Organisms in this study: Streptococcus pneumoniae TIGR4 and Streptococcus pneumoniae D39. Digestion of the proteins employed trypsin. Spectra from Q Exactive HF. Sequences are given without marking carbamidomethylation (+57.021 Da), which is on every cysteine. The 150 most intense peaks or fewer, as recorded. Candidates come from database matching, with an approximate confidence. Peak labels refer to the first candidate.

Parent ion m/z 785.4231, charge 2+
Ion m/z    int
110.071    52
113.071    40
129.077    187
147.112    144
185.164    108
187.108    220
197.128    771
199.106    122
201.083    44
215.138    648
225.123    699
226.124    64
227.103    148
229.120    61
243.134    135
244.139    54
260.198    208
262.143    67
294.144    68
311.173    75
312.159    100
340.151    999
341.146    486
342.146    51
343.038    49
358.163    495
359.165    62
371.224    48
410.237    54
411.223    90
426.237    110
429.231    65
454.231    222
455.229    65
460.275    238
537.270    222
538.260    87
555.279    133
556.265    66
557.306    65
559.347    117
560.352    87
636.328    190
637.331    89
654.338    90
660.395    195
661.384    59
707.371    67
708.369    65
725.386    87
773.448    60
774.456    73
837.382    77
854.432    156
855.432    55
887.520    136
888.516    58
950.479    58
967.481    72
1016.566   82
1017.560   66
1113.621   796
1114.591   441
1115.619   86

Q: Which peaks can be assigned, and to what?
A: 147.112 = y1, 260.198 = y2, 460.275 = y4, 559.347 = y5, 660.395 = y6, 887.520 = y8, 1016.566 = y9, 1113.621 = y10, 557.306 = y10 2+, 243.134 = b2, 358.163 = b3, 371.224 = y3-H2O, 225.123 = b2-H2O, 340.151 = b3-H2O, 215.138 = a2, 197.128 = internal VP, 199.106 = internal PE-CO, 227.103 = internal PE, 229.120 = internal ID, 312.159 = internal DVP, 341.146 = internal PEN, 454.231 = internal PENL, 555.279 = internal PENLT, 226.124 = b2-H2O M+1, 244.139 = b2 M+1, 342.146 = internal PEN M+1, 359.165 = b3 M+1, 560.352 = y5 M+1, 888.516 = y8 M+1, 1017.560 = y9 M+1

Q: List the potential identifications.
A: {"EIDVPENLTVAEIK": "99%"}

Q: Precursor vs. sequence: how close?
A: Error +1.2 ppm vs. calculated m/z 785.4222.

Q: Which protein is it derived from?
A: Chorismate synthase (aroC, Q04JX3, Streptococcus pneumoniae), residues 168 to 181.

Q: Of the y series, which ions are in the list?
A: y1, y2, y4, y5, y6, y8, y9 and y10.